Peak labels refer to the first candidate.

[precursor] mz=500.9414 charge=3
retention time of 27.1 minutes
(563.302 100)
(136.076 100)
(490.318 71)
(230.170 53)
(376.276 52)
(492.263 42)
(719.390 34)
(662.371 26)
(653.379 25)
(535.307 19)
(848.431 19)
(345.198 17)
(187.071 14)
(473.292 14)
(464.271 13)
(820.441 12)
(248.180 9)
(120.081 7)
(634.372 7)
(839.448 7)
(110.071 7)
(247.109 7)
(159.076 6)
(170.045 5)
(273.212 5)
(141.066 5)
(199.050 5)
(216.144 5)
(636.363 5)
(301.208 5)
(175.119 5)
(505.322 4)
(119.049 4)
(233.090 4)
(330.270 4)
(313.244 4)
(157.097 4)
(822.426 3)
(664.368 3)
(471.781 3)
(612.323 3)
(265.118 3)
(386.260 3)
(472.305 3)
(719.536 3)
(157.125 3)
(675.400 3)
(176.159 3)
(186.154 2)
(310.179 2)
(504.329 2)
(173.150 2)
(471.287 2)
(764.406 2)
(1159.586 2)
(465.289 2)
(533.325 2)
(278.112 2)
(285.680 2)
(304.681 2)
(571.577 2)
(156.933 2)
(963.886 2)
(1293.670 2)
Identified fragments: 376.28 -> y1 +K(+229.16), 490.32 -> y2 +N, 653.38 -> y3 +Y, 839.45 -> y5 +GE, 345.20 -> b1 +(+229.16)-D, 492.26 -> b2 +F, 563.30 -> b3 +A, 662.37 -> b4 +V, 719.39 -> b5 +G, 848.43 -> b6 +E, 472.31 -> y2-H2O, 473.29 -> y2-NH3, 636.36 -> y3-NH3, 764.41 -> y4-H2O, 822.43 -> y5-NH3, 464.27 -> a2, 535.31 -> a3, 634.37 -> a4, 820.44 -> a6, 157.10 -> int(VG), 159.08 -> int(GE-CO), 187.07 -> int(GE), 278.11 -> int(YN), 120.08 -> immonium F, 136.08 -> immonium Y, 230.17 -> tag ion
Candidate: (+229.16)-DFAVGEYNK(+229.16)
Probability correct: 0.99
Elemental formula: C63[13C]8H107N13[15N]2O20; Calculated monoisotopic mass: 1499.8026 Da; Precursor error: -0.1 ppm; Share of listed intensity explained: 83%; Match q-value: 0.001; Source protein: Cystatin-C (CST3, P01034); Specificity: one end was not made by the enzyme

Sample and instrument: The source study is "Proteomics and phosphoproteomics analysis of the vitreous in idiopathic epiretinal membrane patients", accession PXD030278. The specimen is from Homo sapiens. Sample conditions: material: vitreous humor. The peptides come from proteins digested with trypsin. Precursors were fragmented using HCD; instrument: Orbitrap Exploris 480.